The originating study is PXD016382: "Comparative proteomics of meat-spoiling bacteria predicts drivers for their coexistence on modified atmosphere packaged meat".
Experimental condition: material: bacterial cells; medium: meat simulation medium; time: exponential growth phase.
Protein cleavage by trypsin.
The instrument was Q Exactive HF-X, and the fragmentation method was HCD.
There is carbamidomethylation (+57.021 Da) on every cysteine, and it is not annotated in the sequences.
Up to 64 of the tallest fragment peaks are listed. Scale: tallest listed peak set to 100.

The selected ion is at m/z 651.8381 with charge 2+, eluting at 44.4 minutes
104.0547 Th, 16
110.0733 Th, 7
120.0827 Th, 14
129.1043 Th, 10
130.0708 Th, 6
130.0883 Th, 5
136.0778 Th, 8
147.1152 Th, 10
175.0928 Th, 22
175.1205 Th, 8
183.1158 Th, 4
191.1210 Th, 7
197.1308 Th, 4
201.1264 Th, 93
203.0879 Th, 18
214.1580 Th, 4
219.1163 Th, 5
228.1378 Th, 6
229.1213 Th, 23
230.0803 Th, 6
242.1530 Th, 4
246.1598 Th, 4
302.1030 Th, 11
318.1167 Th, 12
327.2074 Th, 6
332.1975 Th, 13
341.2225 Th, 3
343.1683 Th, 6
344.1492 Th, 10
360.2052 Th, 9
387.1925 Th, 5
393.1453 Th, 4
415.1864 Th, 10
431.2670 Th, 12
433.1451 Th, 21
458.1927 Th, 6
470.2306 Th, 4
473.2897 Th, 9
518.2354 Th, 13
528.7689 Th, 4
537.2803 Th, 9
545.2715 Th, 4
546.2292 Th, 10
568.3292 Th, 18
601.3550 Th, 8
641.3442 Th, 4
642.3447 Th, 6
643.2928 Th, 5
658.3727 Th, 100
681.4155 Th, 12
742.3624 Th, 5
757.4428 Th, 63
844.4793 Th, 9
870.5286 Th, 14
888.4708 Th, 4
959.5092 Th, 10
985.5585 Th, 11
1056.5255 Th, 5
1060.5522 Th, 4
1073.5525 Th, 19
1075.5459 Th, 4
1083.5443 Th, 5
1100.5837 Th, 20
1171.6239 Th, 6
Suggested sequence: MADDLVGQINAR
Probability correct: 0.99
Elemental formula: C53H91N17O19S | Monoisotopic mass: 1301.6398 Da | Error: +16.8 ppm | Intensity explained: 67% | Bond coverage: 11 of 11 | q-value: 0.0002 | Protein's organism: Brochothrix thermosphacta | Measured neutral mass: 1301.662 Da
Fragment ions:
104.0547 Th, 16 (imm. M)
110.0733 Th, 7 (?)
120.0827 Th, 14 (?)
129.1043 Th, 10 (?)
130.0708 Th, 6 (?)
130.0883 Th, 5 (?)
136.0778 Th, 8 (?)
147.1152 Th, 10 (?)
175.0928 Th, 22 (a(2))
175.1205 Th, 8 (y(1))
183.1158 Th, 4 (?)
191.1210 Th, 7 (?)
197.1308 Th, 4 (?)
201.1264 Th, 93 (internal DL-CO)
203.0879 Th, 18 (b(2))
214.1580 Th, 4 (internal QI-CO)
219.1163 Th, 5 (?)
228.1378 Th, 6 (internal IN)
229.1213 Th, 23 (internal DL)
230.0803 Th, 6 (?)
242.1530 Th, 4 (internal QI)
246.1598 Th, 4 (y(2))
302.1030 Th, 11 (internal ADD)
318.1167 Th, 12 (b(3))
327.2074 Th, 6 (?)
332.1975 Th, 13 (?)
341.2225 Th, 3 (?)
343.1683 Th, 6 (?)
344.1492 Th, 10 (internal DDL)
360.2052 Th, 9 (y(3))
387.1925 Th, 5 (?)
393.1453 Th, 4 (?)
415.1864 Th, 10 (internal ADDL)
431.2670 Th, 12 (?)
433.1451 Th, 21 (b(4))
458.1927 Th, 6 (?)
470.2306 Th, 4 (?)
473.2897 Th, 9 (y(4))
518.2354 Th, 13 (a(5))
528.7689 Th, 4 (?)
537.2803 Th, 9 (?)
545.2715 Th, 4 (?)
546.2292 Th, 10 (b(5))
568.3292 Th, 18 (?)
601.3550 Th, 8 (y(5))
641.3442 Th, 4 (y(6)-NH3)
642.3447 Th, 6 (?)
643.2928 Th, 5 (?)
658.3727 Th, 100 (y(6))
681.4155 Th, 12 (?)
742.3624 Th, 5 (?)
757.4428 Th, 63 (y(7))
844.4793 Th, 9 (?)
870.5286 Th, 14 (y(8))
888.4708 Th, 4 (?)
959.5092 Th, 10 (?)
985.5585 Th, 11 (y(9))
1056.5255 Th, 5 (?)
1060.5522 Th, 4 (?)
1073.5525 Th, 19 (?)
1075.5459 Th, 4 (?)
1083.5443 Th, 5 (?)
1100.5837 Th, 20 (y(10))
1171.6239 Th, 6 (y(11))